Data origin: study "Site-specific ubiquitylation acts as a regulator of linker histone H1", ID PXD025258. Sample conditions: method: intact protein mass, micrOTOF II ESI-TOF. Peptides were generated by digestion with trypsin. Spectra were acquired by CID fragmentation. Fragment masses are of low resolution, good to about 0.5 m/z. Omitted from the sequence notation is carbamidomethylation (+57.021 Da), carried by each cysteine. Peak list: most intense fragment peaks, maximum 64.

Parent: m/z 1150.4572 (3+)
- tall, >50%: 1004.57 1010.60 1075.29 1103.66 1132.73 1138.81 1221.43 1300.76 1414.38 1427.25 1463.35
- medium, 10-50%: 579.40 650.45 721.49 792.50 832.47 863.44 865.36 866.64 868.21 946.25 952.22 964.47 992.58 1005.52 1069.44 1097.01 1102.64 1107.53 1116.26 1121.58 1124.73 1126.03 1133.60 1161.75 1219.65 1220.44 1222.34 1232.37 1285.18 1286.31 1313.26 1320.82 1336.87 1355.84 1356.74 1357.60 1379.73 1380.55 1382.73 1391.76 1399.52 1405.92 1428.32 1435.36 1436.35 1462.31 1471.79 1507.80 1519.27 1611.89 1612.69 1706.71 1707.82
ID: EPPLADNLYDEDDDDEGEEEEEAAAAAIGYR, carrying a calcium ion in place of two protons (+37.947 Da) at an undetermined site - fairly high, 90%
Peak annotations:
- 579.40: y5
- 650.45: y6
- 721.49: y7
- 792.50: y8
- 832.47: b8-H2O
- 863.44: y9
- 992.58: y10
- 1097.01: y20 2+
- 1121.58: y11
- 1161.75: y21 2+
- 1285.18: b22-H2O 2+
- 1300.76: y23 2+
- 1379.73: y13
- 1380.55: y13 13C
- 1391.76: b25-H2O 2+
- 1414.38: y25 2+
- 1427.25: b26-H2O 2+
- 1471.79: y26 2+ or b27 2+
- 1519.27: b28-H2O 2+